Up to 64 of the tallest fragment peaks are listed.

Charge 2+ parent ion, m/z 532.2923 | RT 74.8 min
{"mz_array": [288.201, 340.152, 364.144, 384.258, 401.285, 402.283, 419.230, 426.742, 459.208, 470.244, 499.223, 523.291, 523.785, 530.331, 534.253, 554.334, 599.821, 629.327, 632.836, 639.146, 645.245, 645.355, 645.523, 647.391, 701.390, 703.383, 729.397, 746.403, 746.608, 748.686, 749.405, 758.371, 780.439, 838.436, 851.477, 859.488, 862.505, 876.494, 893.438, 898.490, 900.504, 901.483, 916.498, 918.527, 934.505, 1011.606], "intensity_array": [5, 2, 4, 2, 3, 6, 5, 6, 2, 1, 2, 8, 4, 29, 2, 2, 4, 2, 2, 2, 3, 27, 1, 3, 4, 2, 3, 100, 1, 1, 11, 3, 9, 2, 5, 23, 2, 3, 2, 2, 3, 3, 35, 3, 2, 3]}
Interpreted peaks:
288.201	y2
401.285	y3
530.331	y4
645.355	y5
746.403	y6
859.488	y7
916.498	y8
419.230	b4
534.253	b5
384.258	y3-NH3
898.490	y8-H2O
758.371	b7-H2O
523.291	prec-H2O 2+
523.785	prec-NH3 2+
459.208	internal-ITDE
Best candidate: FGITDELIR
Confidence: 0.99
Next best: n/a
Modifications: none
Chemical formula: C48H78N12O15
Mass error: -0.9 ppm
Bonds covered: 7 of 8
Measured neutral mass: 1062.570 Da
Order not fixed by the main ion series: I8-R9

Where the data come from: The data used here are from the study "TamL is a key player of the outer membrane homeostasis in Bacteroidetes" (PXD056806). Species of origin: Flavobacterium johnsoniae. Recorded for this sample: medium: CYE medium. Enzyme used for proteolysis: trypsin. Instrument: timsTOF Pro.